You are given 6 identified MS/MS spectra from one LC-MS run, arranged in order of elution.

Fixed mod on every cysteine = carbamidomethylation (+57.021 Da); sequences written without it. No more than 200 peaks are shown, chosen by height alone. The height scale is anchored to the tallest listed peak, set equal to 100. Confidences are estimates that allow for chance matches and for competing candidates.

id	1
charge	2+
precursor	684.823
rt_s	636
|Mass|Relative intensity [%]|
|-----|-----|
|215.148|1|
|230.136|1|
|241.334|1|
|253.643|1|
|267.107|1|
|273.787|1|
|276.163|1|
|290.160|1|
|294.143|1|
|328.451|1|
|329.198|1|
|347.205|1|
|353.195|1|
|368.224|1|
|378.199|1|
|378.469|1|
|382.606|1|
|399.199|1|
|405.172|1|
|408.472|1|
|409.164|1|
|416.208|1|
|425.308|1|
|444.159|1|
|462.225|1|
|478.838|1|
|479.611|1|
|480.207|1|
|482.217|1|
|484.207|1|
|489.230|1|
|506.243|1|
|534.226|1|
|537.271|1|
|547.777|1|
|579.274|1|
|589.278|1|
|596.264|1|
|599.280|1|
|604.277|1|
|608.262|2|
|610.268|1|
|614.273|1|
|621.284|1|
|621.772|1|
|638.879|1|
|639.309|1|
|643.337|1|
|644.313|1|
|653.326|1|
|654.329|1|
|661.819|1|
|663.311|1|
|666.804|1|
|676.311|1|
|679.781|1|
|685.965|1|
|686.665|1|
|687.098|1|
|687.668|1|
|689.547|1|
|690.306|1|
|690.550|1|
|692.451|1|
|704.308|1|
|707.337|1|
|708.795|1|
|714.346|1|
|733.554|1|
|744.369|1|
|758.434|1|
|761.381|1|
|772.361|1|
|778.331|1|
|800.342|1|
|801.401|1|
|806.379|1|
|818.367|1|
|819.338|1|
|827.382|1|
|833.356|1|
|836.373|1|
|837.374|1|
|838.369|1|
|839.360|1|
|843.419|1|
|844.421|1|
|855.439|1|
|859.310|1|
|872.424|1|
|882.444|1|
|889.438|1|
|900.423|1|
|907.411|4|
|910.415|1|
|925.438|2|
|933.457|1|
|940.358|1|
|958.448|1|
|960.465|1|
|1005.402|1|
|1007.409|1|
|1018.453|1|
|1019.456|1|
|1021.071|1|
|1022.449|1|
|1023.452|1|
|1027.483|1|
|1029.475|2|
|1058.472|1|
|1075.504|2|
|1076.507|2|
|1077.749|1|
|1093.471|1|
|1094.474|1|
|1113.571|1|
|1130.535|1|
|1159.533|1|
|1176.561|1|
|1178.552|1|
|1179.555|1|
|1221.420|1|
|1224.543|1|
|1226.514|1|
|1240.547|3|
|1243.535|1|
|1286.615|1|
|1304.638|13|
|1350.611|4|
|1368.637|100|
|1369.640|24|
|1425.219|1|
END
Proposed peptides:
1. KFADAEVQADM(+15.99)K (90%)
Bonds covered: 10 of 11
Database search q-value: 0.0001
Source protein: Heat shock protein 70 (PDIGIT_LOCUS3499, A0A9W4XRU6)
Location: 75-86
Protein's organism: Periconia digitata
Explained peaks: 294.143 (y2); 409.164 (y3); 480.207 (y4); 608.262 (y5); 707.337 (y6); 836.373 (y7); 907.411 (y8); 1022.449 (y9); 1093.471 (y10); 1240.547 (y11); 276.163 (b2); 347.205 (b3); 462.225 (b4); 761.381 (b7); 889.438 (b8); 960.465 (b9); 1075.504 (b10); 416.208 (y4-CH4SO); 643.337 (y6-CH4SO); 690.306 (y6-NH3); 818.367 (y7-H2O); 819.338 (y7-NH3); 843.419 (y8-CH4SO); 1005.402 (y9-NH3); 1029.475 (y10-CH4SO); 329.198 (b3-H2O); 872.424 (b8-NH3); 1058.472 (b10-NH3); 676.311 (precursor-NH3++); 1368.637 (precursor); 837.374 (y7 M+1); 1023.452 (y9 M+1); 1076.507 (b10 M+1); 1094.474 (y10 M+1); 1369.640 (precursor M+1)

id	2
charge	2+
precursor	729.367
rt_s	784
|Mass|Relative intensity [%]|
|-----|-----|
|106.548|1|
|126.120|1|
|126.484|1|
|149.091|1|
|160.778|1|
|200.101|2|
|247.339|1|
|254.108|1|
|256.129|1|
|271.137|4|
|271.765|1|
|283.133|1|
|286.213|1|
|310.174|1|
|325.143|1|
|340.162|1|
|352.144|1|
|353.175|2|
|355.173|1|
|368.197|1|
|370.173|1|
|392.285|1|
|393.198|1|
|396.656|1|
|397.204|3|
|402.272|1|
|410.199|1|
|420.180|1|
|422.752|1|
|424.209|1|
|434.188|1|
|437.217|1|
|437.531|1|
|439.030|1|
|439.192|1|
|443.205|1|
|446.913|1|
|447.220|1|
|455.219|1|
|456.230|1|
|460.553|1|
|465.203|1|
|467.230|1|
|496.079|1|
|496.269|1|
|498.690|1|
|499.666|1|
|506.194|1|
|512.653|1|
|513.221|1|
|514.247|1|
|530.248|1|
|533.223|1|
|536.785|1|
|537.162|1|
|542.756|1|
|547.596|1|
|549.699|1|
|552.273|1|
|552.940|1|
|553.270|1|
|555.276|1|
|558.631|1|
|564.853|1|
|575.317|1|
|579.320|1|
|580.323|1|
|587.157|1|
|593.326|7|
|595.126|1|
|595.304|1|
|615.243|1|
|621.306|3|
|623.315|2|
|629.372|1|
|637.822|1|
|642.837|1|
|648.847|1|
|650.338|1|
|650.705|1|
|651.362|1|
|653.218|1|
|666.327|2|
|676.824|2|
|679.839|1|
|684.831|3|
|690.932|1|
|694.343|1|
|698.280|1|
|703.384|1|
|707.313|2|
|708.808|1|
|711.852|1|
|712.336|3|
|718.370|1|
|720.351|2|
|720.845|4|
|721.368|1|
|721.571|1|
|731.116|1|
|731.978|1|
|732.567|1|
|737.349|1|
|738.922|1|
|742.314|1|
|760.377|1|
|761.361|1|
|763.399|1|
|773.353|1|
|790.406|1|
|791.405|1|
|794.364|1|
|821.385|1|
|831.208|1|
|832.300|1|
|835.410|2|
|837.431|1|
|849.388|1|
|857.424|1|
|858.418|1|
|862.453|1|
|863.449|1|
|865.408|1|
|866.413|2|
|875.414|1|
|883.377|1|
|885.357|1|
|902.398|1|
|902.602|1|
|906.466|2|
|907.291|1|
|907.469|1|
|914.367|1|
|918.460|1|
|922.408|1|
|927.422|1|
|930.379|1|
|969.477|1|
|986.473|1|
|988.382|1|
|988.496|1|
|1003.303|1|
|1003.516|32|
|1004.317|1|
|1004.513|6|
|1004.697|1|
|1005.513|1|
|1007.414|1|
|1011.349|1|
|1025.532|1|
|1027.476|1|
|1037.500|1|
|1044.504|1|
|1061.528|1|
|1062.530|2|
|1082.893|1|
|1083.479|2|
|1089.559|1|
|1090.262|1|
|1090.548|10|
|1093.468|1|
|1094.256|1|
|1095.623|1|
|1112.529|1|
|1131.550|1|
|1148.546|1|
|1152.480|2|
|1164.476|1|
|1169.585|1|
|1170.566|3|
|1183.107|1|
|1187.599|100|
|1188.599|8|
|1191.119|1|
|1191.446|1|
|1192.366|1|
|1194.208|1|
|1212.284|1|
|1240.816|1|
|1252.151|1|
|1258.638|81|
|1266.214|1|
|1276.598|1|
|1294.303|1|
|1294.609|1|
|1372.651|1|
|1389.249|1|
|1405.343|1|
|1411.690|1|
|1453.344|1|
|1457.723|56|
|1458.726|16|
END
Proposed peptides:
1. AQAPSPANQPVSYK (99%)
Bonds covered: 11 of 13
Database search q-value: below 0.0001
Source protein: Uncharacterized protein (PDIGIT_LOCUS8735, A0A9W4UGP6)
Location: 20-33
Protein's organism: Periconia digitata
Explained peaks: 310.174 (y2); 397.204 (y3); 496.269 (y4); 593.326 (y5); 835.410 (y7); 906.466 (y8); 1003.516 (y9); 1090.548 (y10); 1187.599 (y11); 1258.638 (y12); 200.101 (b2); 271.137 (b3); 368.197 (b4); 455.219 (b5); 552.273 (b6); 623.315 (b7); 737.349 (b8); 865.408 (b9); 1061.528 (b11); 1148.546 (b12); 575.317 (y5-H2O); 703.384 (y6-H2O); 986.473 (y9-NH3); 536.785 (y10-H2O++); 1169.585 (y11-H2O); 1170.566 (y11-NH3); 621.306 (y12-NH3++); 254.108 (b3-NH3); 437.217 (b5-H2O); 1044.504 (b11-NH3); 1131.550 (b12-NH3); 1294.609 (b13-NH3); 720.351 (precursor-H2O++); 720.845 (precursor-NH3++); 1457.723 (precursor); 256.129 (int. APS); 340.162 (int. NQP); 370.173 (int. SPAN); 447.220 (int. PVSY); 907.469 (y8 M+1); 1004.513 (y9 M+1); 1005.513 (y9 M+2); 1188.599 (y11 M+1); 1458.726 (precursor M+1)

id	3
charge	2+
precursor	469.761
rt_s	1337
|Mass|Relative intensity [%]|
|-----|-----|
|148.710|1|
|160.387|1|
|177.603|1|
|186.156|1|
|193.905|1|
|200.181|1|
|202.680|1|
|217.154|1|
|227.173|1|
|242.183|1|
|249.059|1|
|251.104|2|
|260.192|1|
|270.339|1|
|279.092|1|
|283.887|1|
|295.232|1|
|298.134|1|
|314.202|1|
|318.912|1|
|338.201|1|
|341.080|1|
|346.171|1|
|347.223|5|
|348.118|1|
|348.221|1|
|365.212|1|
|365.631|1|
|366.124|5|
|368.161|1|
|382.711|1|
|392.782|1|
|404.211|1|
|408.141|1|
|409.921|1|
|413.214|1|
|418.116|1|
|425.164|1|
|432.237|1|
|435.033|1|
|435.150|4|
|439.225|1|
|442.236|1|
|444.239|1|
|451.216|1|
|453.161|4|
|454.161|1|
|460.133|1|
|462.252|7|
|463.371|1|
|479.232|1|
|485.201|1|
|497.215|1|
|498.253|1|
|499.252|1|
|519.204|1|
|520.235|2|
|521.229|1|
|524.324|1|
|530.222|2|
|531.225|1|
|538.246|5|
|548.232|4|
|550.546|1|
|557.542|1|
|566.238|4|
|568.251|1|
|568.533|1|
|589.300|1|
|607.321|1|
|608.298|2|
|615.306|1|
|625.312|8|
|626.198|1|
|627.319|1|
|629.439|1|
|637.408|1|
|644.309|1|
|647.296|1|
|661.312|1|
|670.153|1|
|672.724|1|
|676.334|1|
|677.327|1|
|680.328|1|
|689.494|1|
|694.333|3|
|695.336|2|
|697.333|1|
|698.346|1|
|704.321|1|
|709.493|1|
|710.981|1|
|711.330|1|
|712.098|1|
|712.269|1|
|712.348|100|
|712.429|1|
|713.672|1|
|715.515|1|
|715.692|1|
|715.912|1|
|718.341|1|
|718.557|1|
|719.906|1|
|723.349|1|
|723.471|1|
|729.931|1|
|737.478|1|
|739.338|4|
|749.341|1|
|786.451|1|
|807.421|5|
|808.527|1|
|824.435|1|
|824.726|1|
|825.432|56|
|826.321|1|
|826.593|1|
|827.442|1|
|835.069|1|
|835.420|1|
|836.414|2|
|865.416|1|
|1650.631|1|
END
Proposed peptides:
1. ILSYDSLK (99%)
Bonds covered: 6 of 7
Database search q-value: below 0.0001
Source protein: glutathione transferase (PDIGIT_LOCUS4452, A0A9W4UBV0)
Location: 84-91
Protein's organism: Periconia digitata
Explained peaks: 260.192 (y2); 347.223 (y3); 462.252 (y4); 625.312 (y5); 712.348 (y6); 825.432 (y7); 413.214 (y7++); 227.173 (b2); 314.202 (b3); 242.183 (y2-H2O); 444.239 (y4-H2O); 608.298 (y5-NH3); 694.333 (y6-H2O); 807.421 (y7-H2O); 404.211 (y7-H2O++); 661.312 (b6-H2O); 348.118 (int. SYD-H2O); 366.124 (int. SYD); 453.161 (int. SYDS); 454.161 (int. SYDS M+1); 695.336 (y6-H2O M+1)

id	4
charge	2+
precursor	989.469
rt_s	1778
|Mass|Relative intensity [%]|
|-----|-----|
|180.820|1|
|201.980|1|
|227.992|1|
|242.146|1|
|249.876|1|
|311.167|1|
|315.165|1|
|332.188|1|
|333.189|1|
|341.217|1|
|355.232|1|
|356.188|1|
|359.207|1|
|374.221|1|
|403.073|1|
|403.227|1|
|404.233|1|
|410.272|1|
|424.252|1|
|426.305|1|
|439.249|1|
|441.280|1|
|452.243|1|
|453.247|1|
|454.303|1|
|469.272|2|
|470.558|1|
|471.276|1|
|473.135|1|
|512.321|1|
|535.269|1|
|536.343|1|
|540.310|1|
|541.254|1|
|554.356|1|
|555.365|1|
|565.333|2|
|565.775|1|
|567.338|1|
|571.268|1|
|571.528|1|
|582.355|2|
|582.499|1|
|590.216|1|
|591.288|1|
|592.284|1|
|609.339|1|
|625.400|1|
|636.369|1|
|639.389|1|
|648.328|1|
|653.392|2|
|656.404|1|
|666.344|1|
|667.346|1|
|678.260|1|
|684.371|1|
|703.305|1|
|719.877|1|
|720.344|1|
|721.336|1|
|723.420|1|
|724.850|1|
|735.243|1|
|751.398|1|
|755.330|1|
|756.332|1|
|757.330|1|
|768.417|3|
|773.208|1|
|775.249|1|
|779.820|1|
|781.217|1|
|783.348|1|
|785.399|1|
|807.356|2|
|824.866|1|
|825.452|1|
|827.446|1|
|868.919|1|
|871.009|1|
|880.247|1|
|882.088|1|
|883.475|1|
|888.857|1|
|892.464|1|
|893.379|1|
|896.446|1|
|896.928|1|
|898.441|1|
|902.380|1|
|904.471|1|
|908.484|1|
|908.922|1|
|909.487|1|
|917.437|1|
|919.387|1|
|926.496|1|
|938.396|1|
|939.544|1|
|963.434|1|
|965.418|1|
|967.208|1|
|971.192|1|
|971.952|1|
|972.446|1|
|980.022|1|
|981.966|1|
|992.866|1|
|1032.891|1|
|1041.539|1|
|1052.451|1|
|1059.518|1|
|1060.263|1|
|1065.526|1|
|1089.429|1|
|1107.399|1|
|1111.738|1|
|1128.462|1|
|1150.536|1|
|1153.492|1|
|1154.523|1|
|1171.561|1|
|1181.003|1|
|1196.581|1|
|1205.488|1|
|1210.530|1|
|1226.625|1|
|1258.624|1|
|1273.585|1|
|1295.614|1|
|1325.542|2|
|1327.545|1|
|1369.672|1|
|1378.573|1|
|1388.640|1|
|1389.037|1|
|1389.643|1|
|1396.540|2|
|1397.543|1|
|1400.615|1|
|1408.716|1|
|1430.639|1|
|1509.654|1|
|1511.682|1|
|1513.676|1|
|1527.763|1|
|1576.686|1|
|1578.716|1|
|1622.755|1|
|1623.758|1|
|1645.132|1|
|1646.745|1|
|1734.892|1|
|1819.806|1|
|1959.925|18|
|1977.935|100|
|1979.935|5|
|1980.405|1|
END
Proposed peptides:
1. QGGLILADGTNMSEGMAQGK (90%)
Bonds covered: 12 of 19
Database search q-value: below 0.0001
Source protein: Mitochondrial import inner membrane translocase subunit TIM50 (PDIGIT_LOCUS7857, A0A9W4XK09)
Location: 466-485
Protein's organism: Periconia digitata
Explained peaks: 332.188 (y3); 403.227 (y4); 591.288 (y6); 807.356 (y8); 938.396 (y9); 1153.492 (y11); 1325.542 (y13); 1509.654 (y15); 755.330 (y15++); 896.928 (y18++); 356.188 (b4); 469.272 (b5); 582.355 (b6); 653.392 (b7); 768.417 (b8); 1171.561 (b12); 1646.745 (b17); 315.165 (y3-NH3); 703.305 (y7-NH3); 452.243 (b5-NH3); 565.333 (b6-NH3); 636.369 (b7-NH3); 751.398 (b8-NH3); 441.280 (a5); 554.356 (a6); 625.400 (a7); 333.189 (y3 M+1); 404.233 (y4 M+1); 453.247 (b5-NH3 M+1)

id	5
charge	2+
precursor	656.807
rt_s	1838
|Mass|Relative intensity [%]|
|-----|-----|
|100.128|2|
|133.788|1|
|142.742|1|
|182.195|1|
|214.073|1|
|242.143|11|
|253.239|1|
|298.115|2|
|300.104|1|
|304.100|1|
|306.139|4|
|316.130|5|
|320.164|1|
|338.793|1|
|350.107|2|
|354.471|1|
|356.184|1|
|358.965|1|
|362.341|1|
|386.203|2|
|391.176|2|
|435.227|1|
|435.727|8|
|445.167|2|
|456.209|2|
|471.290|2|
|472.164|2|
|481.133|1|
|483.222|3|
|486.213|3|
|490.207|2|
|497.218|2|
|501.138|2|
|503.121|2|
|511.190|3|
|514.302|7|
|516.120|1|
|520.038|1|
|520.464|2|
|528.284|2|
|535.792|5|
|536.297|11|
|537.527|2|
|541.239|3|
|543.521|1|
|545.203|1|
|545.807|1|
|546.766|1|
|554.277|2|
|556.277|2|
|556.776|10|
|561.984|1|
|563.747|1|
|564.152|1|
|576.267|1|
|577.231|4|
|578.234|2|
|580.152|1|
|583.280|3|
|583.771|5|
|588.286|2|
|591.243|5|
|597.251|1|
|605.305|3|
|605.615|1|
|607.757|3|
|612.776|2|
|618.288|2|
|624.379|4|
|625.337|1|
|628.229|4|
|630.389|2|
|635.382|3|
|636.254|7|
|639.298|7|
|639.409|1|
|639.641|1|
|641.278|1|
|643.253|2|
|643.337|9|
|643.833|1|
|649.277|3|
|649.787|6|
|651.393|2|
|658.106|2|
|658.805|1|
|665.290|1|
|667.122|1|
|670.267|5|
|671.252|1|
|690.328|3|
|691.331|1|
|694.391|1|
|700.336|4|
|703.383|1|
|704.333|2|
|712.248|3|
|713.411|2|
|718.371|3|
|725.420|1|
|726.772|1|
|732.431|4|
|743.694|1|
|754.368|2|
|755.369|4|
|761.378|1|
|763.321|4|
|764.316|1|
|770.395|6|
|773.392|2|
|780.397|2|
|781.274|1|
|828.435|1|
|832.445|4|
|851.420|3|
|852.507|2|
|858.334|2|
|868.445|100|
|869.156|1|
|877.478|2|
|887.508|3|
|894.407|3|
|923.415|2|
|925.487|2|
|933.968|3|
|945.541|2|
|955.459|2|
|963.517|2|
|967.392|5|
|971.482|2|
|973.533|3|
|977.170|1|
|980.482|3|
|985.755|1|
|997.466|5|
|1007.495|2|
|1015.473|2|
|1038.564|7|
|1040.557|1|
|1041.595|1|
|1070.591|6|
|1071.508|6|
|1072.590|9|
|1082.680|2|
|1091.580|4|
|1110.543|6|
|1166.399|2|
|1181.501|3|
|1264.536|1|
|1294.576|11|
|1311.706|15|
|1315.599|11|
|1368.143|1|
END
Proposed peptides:
1. (+42.01)-SWEPQEEPLR (99%)
Bonds covered: 5 of 9
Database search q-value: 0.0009
Source protein: Importin N-terminal domain-containing protein (PDIGIT_LOCUS9445, A0A9W4XLG8)
Location: 2-11
Protein's organism: Periconia digitata
Explained peaks: 514.302 (y4); 643.337 (y5); 386.203 (y6++); 868.445 (y7); 316.130 (b2); 445.167 (b3); 625.337 (y5-H2O); 754.368 (y6-NH3); 851.420 (y7-NH3); 980.482 (y8-NH3); 583.280 (y9-H2O++); 583.771 (y9-NH3++); 298.115 (b2-H2O); 541.239 (int. WEPQ)

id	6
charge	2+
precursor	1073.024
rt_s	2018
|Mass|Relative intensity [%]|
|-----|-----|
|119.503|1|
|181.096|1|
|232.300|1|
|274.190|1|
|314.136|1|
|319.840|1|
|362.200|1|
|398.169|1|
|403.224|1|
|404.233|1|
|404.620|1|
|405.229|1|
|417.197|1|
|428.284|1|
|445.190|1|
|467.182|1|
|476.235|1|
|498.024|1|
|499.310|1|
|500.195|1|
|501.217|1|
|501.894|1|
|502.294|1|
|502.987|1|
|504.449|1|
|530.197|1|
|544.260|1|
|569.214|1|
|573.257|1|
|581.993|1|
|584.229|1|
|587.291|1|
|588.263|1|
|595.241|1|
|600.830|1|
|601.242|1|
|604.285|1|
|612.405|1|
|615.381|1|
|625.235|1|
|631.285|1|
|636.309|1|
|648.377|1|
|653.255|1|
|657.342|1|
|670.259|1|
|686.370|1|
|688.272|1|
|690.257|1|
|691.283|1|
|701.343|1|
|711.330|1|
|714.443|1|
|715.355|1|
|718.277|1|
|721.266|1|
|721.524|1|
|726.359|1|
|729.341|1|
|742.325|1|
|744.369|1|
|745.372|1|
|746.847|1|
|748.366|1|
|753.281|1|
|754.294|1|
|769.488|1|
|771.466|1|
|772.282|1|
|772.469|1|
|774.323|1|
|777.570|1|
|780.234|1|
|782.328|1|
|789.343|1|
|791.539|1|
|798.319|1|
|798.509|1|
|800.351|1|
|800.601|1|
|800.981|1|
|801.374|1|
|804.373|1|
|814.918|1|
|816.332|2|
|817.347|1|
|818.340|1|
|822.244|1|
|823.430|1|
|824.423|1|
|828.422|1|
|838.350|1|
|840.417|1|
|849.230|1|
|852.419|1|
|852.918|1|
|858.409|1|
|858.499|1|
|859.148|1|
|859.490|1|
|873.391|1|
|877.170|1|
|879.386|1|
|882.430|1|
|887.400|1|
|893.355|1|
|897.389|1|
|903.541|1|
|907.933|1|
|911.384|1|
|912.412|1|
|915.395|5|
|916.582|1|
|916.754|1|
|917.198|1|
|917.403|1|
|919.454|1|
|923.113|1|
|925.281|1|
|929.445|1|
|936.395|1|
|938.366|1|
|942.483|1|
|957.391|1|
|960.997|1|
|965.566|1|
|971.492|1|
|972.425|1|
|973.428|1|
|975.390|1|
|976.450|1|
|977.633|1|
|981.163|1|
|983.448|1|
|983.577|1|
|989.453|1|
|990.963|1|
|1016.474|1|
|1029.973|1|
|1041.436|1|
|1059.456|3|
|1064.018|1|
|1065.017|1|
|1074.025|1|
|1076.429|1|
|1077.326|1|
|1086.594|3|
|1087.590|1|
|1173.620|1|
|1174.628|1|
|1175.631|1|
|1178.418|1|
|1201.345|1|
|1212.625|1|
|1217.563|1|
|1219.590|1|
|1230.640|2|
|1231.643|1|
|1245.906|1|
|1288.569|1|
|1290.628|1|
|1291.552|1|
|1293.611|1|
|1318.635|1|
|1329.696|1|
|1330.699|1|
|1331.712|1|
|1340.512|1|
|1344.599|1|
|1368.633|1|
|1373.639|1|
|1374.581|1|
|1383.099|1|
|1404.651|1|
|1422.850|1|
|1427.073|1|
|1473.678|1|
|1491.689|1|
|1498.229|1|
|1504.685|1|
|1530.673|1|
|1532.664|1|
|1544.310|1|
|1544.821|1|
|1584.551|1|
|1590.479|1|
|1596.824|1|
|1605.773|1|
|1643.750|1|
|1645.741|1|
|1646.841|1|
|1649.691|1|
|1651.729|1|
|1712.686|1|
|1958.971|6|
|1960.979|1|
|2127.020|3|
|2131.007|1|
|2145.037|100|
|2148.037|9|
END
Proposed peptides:
1. ADPTDTSQVGSPMSGVLVEVR (90%)
Bonds covered: 15 of 20
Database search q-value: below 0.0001
Source protein: Pyruvate carboxylase (PDIGIT_LOCUS14674, A0A9W4UVI6)
Location: 1123-1143
Protein's organism: Periconia digitata
Explained peaks: 274.190 (y2); 403.224 (y3); 502.294 (y4); 615.381 (y5); 714.443 (y6); 771.466 (y7); 858.499 (y8); 1086.594 (y10); 1173.620 (y11); 1230.640 (y12); 1329.696 (y13); 1544.821 (y15); 823.430 (y16++); 1958.971 (y19); 500.195 (b5); 601.242 (b6); 688.272 (b7); 816.332 (b8); 915.395 (b9); 972.425 (b10); 1059.456 (b11); 1374.581 (b14); 1530.673 (b16); 1643.750 (b17); 1212.625 (y12-H2O); 814.918 (y16-NH3++); 971.492 (y19-NH3++); 670.259 (b7-H2O); 798.319 (b8-H2O); 897.389 (b9-H2O); 1041.436 (b11-H2O); 887.400 (a9); 1064.018 (precursor-H2O++); 2145.037 (precursor); 772.469 (y7 M+1); 973.428 (b10 M+1); 1087.590 (y10 M+1); 1174.628 (y11 M+1); 1175.631 (y11 M+2); 1231.643 (y12 M+1); 1330.699 (y13 M+1)

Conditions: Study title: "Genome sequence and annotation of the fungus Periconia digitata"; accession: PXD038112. The sample material stems from Periconia digitata. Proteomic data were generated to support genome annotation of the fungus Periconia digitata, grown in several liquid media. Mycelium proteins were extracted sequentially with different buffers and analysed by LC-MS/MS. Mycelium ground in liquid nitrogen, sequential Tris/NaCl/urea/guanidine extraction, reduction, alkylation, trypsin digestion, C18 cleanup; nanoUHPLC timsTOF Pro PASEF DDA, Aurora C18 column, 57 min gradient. Conditions of this sample: strain: Y3 (CNCM I-4278); material: mycelium. The proteins had been digested by trypsin. Source instrument: timsTOF Pro.